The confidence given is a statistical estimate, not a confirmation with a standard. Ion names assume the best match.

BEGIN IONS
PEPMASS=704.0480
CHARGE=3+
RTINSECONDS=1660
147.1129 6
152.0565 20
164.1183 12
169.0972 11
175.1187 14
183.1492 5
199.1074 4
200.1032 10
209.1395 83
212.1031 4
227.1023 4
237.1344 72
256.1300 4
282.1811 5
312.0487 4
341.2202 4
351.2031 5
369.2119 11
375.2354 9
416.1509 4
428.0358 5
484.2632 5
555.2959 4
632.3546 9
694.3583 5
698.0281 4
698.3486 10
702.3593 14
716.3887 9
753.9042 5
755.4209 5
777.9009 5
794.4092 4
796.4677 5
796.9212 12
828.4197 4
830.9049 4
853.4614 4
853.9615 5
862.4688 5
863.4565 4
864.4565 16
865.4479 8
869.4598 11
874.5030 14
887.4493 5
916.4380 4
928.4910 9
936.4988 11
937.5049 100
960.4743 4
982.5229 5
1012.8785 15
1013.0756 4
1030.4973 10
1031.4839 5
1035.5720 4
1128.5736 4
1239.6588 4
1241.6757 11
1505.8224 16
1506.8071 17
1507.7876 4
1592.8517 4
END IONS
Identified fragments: 937.50 -> y(17) 2+; 209.14 -> a(2); 237.13 -> b(2); 1505.82 -> y(13); 874.50 -> y(8); 796.92 -> y(14) 2+; 369.21 -> int. PALS; 169.10 -> int. PA; 928.49 -> y(17)-H2O 2+; 147.11 -> y(1); 982.52 -> b(18) 2+; 853.96 -> y(15) 2+ iso1; 282.18 -> int. PAL; 227.10 -> int. PE; 960.47 -> b(9); 199.11 -> int. PE-CO; 853.46 -> y(15) 2+; 1592.85 -> y(14)
Plausible peptides:
- HVPALSPEEYLSNISRAVK, probability 0.90
Modified residues: none | Error: +0.2 ppm | Share of listed intensity explained: 53% | Backbone bonds with an ion: 7 of 18 | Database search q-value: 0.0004 | Protein match: Aminotransferase (CCNA_01446, A0A0H3C7C8) | Residues: 143-161 | Taxon: Caulobacter vibrioides | Precursor neutral mass: 2109.122 Da | Order not fixed by the main ion series: H1-V2, P3-A4, P7-E9, Y10-L11, S12-V18

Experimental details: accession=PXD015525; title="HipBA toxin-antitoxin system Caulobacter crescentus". Taxon: Caulobacter vibrioides NA1000. Recorded for this sample: strain: NA1000; material: cells; genotype: wild type; time: exponential phase; medium: PYE; extract: SCX fraction, IMAC phosphopeptide enrichment. Digestion protease: trypsin. Instrument: Q Exactive (fragmentation by HCD).